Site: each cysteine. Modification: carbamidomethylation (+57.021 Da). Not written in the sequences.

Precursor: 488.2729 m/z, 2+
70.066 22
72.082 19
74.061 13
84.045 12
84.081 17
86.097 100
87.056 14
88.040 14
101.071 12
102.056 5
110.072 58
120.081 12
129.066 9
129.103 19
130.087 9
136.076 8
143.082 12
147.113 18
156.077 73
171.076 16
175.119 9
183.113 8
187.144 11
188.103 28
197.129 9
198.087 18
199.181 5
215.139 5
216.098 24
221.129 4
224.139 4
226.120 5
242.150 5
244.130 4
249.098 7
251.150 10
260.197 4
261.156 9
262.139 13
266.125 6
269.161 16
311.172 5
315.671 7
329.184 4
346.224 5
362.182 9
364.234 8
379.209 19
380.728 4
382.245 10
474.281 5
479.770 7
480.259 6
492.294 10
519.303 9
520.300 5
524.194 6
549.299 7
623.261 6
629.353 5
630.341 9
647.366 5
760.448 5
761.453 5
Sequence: NTIQHLIH 0.99
Modified residues: none
Chemical formula: C43H70N14O12
Theoretical neutral mass: 974.5298 Da
Share of listed intensity explained: 62%
Bond coverage: 6 of 7
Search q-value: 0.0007
Precursor neutral mass: 974.531 Da
Cleavage: one end was not made by the enzyme
Stretches of unproven order: N1-T2
Peak identities:
74.061	imm(T)
84.045	imm(Q-NH3)
86.097	imm(L/I)
87.056	a1+
101.071	imm(Q)
110.072	imm(H)
156.077	y1+
187.144	int(TI-CO)
188.103	a2+
197.129	int(TI-H2O)
198.087	b2-H2O+
215.139	int(TI)
216.098	b2+
242.150	int(IQ)
251.150	y2-H2O+
266.125	int(QH)
269.161	y2+
311.172	b3-H2O+
315.671	y5-NH3++
329.184	b3+
364.234	y3-H2O+
379.209	int(IQH)
380.728	y6++
382.245	y3+
480.259	int(TIQH)
492.294	int(IQHL)
519.303	y4+
630.341	y5-NH3+
647.366	y5+
760.448	y6+

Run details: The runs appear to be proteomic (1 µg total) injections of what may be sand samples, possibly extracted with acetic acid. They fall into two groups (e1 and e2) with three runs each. Protease used: trypsin. Fragmentation technique: HCD.